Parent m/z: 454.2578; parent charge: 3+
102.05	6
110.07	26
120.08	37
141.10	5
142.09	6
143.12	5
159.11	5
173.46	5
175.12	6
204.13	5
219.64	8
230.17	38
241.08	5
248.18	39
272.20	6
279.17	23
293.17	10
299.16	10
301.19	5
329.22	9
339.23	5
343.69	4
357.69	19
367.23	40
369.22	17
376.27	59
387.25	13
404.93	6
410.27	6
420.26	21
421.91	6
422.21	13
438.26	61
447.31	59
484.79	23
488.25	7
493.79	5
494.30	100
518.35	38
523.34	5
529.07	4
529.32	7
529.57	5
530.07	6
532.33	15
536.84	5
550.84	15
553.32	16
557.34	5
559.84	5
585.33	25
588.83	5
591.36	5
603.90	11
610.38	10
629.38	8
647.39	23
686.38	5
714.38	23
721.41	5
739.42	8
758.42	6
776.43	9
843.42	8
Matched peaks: 102.05 imm. E | 110.07 imm. H | 120.08 imm. F | 219.64 b2++ | 230.17 cleaved tag | 293.17 b3++ | 339.23 a1+ | 357.69 b4++ | 367.23 b1+ | 376.27 y1+ | 410.27 a2+ | 422.21 b5++ | 438.26 b2+ | 447.31 y2+ | 518.35 y3+ | 557.34 a3+ | 585.33 b3+ | 629.38 y4-H2O+ | 647.39 y4+ | 686.38 a4+ | 714.38 b4+ | 758.42 y5-H2O+ | 776.43 y5+ | 843.42 b5+
Putative peptide: [TMT6plex]-HAFEQ[Deamidated]AAK[TMT6plex] (secure, 99%)
Elemental formula: C56[13C]8H99N13[15N]2O17
Calculated monoisotopic mass: 1359.7552 Da
Bond coverage: 7 of 7
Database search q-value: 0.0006
Source protein: Amidohydrolase-related domain-containing protein (CTHT_0019320, G0S318)
Residues: 324-331
Taxon: Chaetomium thermophilum
Precursor neutral mass: 1359.752 Da

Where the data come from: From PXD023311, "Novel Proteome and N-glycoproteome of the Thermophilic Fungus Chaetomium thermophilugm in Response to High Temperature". Sample from Thermochaetoides thermophila. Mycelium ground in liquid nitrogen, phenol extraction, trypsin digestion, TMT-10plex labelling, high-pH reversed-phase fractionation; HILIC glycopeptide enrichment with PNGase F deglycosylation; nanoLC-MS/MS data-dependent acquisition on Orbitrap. Digestion was done with trypsin. Instrument and fragmentation method: Q Exactive Plus, HCD.